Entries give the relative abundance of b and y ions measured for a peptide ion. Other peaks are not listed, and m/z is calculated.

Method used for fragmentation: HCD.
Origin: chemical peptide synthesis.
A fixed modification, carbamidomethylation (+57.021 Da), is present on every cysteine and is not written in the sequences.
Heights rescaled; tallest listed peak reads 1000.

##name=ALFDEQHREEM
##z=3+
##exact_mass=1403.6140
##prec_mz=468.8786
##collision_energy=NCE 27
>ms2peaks
- 150.058 | 145 y1;
- 185.128 | 80 b2;
- 415.185 | 19 y6^2;
- 479.706 | 80 y7^2;
- 537.219 | 150 y8^2;
- 564.245 | 62 y4;
- 610.754 | 1000 y9^2;
- 667.296 | 113 y10^2;
- 701.304 | 87 y5;
- 829.362 | 42 y6;
- 958.405 | 24 y7;
- 1073.432 | 24 y8

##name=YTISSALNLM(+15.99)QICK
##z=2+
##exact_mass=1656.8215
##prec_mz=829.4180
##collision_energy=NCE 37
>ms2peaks
- 147.113 | 171 y1;
- 265.118 | 825 b2;
- 307.143 | 1000 y2;
- 378.202 | 38 b3;
- 420.228 | 373 y3;
- 465.234 | 56 b4;
- 518.270 | 41 y8^2;
- 548.286 | 328 y4;
- 695.321 | 324 y5;
- 808.406 | 186 y6;
- 850.430 | 9 b8;
- 922.448 | 216 y7;
- 963.515 | 8 b9;
- 1035.533 | 123 y8;
- 1106.570 | 81 y9;
- 1193.602 | 85 y10;
- 1280.634 | 108 y11;
- 1393.718 | 24 y12

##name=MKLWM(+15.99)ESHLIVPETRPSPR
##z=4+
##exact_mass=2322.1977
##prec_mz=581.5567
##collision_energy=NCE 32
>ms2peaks
- 175.119 | 110 y1;
- 260.143 | 240 b2;
- 272.172 | 124 y2;
- 357.206 | 802 y6^2;
- 373.227 | 143 b3;
- 456.257 | 135 y4;
- 462.242 | 43 b11^3;
- 467.937 | 115 y12^3;
- 470.254 | 406 y8^2;
- 496.948 | 83 y13^3;
- 519.788 | 367 y9^2;
- 530.241 | 101 b8^2;
- 539.962 | 40 y14^3;
- 571.290 | 36 b14^3;
- 576.330 | 863 y10^2;
- 586.783 | 87 b9^2;
- 588.974 | 305 y15^3;
- 632.872 | 842 y11^2;
- 643.325 | 76 b10^2;
- 651.000 | 524 y16^3;
- 688.695 | 1000 y17^3;
- 692.859 | 50 b11^2;
- 701.402 | 293 y12^2;
- 731.393 | 292 y18^3;
- 744.918 | 285 y13^2;
- 809.439 | 333 y14^2;
- 882.957 | 201 y15^2;
- 939.501 | 81 y8;
- 1026.524 | 29 b17^2;
- 1384.712 | 30 b11

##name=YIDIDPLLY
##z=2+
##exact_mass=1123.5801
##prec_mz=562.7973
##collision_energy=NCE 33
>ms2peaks
- 182.081 | 1000 y1;
- 277.155 | 232 b2;
- 295.165 | 370 y2;
- 392.182 | 320 b3;
- 505.266 | 152 b4;
- 620.293 | 385 b5;
- 717.345 | 394 b6;
- 830.429 | 465 b7;
- 943.513 | 84 b8

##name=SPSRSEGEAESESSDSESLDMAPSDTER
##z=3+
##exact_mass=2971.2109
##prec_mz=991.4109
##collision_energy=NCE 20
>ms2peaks
- 175.119 | 19 y1;
- 304.162 | 11 y2;
- 352.664 | 37 y6^2;
- 388.183 | 10 y7^2;
- 405.209 | 29 y3;
- 428.225 | 9 b4;
- 453.703 | 8 y8^2;
- 515.257 | 9 b5;
- 515.725 | 9 b10^2;
- 520.236 | 17 y4;
- 559.241 | 12 b11^2;
- 607.268 | 23 y5;
- 623.763 | 24 b12^2;
- 644.300 | 23 b6;
- 667.279 | 25 b13^2;
- 701.321 | 6 b7;
- 704.321 | 1000 y6;
- 710.795 | 8 b14^2;
- 719.312 | 9 y13^2;
- 768.308 | 75 b15^2;
- 775.358 | 374 y7;
- 811.824 | 45 b16^2;
- 820.341 | 7 y15^2;
- 830.364 | 44 b8;
- 863.857 | 13 y16^2;
- 876.346 | 141 b17^2;
- 901.401 | 43 b9;
- 906.399 | 174 y8;
- 919.862 | 131 b18^2;
- 928.379 | 10 y17^2;
- 971.895 | 8 y18^2;
- 976.404 | 122 b19^2;
- 1021.425 | 372 y9;
- 1030.444 | 84 b10;
- 1033.917 | 307 b20^2;
- 1036.416 | 10 y19^2;
- 1071.934 | 8 y20^2;
- 1099.437 | 178 b21^2;
- 1117.476 | 70 b11;
- 1134.510 | 98 y10;
- 1134.956 | 370 b22^2;
- 1136.456 | 114 y21^2;
- 1164.966 | 6 y22^2;
- 1183.482 | 7 b23^2;
- 1221.542 | 133 y11;
- 1226.998 | 7 b24^2;
- 1246.518 | 55 b12;
- 1284.512 | 9 b25^2;
- 1333.550 | 24 b13;
- 1335.036 | 6 b26^2;
- 1350.584 | 33 y12;
- 1399.557 | 11 b27^2;
- 1420.582 | 12 b14;
- 1535.609 | 16 b15;
- 1552.643 | 17 y14;
- 1622.641 | 7 b16;
- 1639.675 | 10 y15;
- 1726.707 | 12 y16;
- 1751.684 | 5 b17

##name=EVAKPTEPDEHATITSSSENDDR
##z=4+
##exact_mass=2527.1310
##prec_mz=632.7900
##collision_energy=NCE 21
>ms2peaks
- 175.119 | 72 y1;
- 229.118 | 34 b2;
- 260.112 | 70 y4^2;
- 290.146 | 155 y2;
- 324.633 | 88 y5^2;
- 368.149 | 500 y6^2;
- 405.173 | 258 y3;
- 411.665 | 286 y7^2;
- 428.250 | 23 b4;
- 455.181 | 176 y8^2;
- 505.705 | 92 y9^2;
- 519.216 | 1000 y4;
- 540.602 | 66 b15^3;
- 591.922 | 47 y16^3;
- 612.771 | 47 y11^2;
- 617.291 | 57 b11^2;
- 627.634 | 40 b18^3;
- 648.258 | 757 y5;
- 652.810 | 43 b12^2;
- 670.648 | 30 b19^3;
- 703.333 | 168 b13^2;
- 735.290 | 684 y6;
- 755.393 | 82 b7;
- 759.875 | 368 b14^2;
- 767.347 | 49 y21^3;
- 781.340 | 29 y14^2;
- 810.399 | 438 b15^2;
- 822.322 | 258 y7;
- 853.915 | 335 b16^2;
- 887.380 | 35 y16^2;
- 897.431 | 256 b17^2;
- 909.354 | 175 y8;
- 940.947 | 137 b18^2;
- 967.473 | 32 b9;
- 1005.469 | 75 b19^2;
- 1010.402 | 25 y9

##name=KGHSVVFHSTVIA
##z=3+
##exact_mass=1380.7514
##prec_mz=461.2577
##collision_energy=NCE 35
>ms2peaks
- 186.124 | 66 b2;
- 203.139 | 352 y2;
- 205.611 | 7 b4^2;
- 255.145 | 28 b5^2;
- 302.207 | 17 y3;
- 304.679 | 19 b6^2;
- 323.183 | 128 b3;
- 378.214 | 38 b7^2;
- 410.215 | 44 b4;
- 446.743 | 1000 b8^2;
- 490.259 | 650 b9^2;
- 509.283 | 144 b5;
- 530.295 | 8 y10^2;
- 540.783 | 632 b10^2;
- 590.317 | 202 b11^2;
- 608.352 | 83 b6;
- 646.859 | 14 b12^2;
- 755.420 | 180 b7;
- 892.479 | 78 b8;
- 979.511 | 12 b9;
- 1080.558 | 11 b10

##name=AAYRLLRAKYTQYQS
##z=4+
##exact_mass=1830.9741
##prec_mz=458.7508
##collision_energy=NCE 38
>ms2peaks
- 106.050 | 1000 y1;
- 143.081 | 200 b2;
- 402.908 | 28 b10^3;
- 422.761 | 191 b7^2;
- 436.591 | 76 b11^3;
- 458.280 | 340 b8^2;
- 462.246 | 71 b4;
- 479.277 | 67 b12^3;
- 509.619 | 76 y12^3;
- 522.327 | 280 b9^2;
- 603.859 | 82 b10^2;
- 654.383 | 162 b11^2;
- 688.414 | 82 b6;
- 718.412 | 438 b12^2;
- 844.515 | 30 b7;
- 915.552 | 45 b8